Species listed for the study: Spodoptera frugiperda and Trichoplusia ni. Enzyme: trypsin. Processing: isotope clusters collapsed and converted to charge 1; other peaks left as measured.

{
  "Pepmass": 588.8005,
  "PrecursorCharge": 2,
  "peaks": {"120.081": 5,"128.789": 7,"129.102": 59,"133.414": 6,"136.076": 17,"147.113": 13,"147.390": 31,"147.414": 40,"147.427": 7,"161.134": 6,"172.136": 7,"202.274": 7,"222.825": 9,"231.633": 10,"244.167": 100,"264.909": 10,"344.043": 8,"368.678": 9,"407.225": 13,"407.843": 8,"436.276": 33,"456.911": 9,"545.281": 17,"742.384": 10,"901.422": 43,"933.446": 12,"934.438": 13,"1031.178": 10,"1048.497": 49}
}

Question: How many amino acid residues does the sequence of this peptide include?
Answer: 9 residues long.

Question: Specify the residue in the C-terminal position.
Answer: Lysine, symbol K.

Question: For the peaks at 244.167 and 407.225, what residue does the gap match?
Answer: Spacing 163.058 -> tyrosine (Y), residue mass 163.063.

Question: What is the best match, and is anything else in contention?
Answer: KFETTYYPK
Reliability: almost certain, 99%

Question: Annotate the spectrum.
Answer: 147.113 = y1, 244.167 = y2, 407.225 = y3, 901.422 = y7, 1048.497 = y8, 933.446 = b7, 129.102 = y1-H2O, 120.081 = imm(F), 136.076 = imm(Y)

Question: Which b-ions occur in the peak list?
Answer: b7.

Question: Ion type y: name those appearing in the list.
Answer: y1, y2, y3, y7 and y8.